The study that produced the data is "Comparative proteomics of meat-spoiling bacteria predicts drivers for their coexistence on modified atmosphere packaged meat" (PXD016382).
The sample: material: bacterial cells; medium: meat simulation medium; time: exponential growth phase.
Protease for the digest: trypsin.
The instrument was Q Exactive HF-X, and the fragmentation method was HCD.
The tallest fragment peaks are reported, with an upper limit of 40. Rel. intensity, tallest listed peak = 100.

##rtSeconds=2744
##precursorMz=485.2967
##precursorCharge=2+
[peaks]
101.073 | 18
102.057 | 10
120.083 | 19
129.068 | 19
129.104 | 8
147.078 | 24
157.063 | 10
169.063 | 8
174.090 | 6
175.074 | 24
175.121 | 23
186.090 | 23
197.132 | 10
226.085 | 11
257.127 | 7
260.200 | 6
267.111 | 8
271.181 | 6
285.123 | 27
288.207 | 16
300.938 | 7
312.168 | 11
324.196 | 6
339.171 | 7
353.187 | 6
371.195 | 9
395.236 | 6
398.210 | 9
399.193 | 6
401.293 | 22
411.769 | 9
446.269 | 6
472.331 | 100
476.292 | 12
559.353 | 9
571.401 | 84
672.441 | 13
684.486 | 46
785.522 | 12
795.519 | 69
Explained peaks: a2 = 147.078, b2-H2O = 157.063, b2 = 175.074, y1 = 175.121, y2-NH3 = 271.181, y2 = 288.207, internal Q[Ammonia-loss]LV = 324.196, a4 = 371.195, internal Q[Ammonia-loss]LVA = 395.236, b4 = 399.193, y3 = 401.293, y4 = 472.331, parent-H2O(2+) = 476.292, y5 = 571.401, y6 = 684.486, y7 = 795.519
Candidate: SSQ[Ammonia-loss]LVAIIR
Estimated probability: 0.90
Alternative assignments: -
Molecular formula: C43H76N12O13; Share of listed intensity explained: 63%; Bonds covered: 7 of 8; Source protein: DUF1797 domain-containing protein (CKN69_07990, A0A2R7ZZF7); Protein positions: 3-11; Residues the ladder does not order: none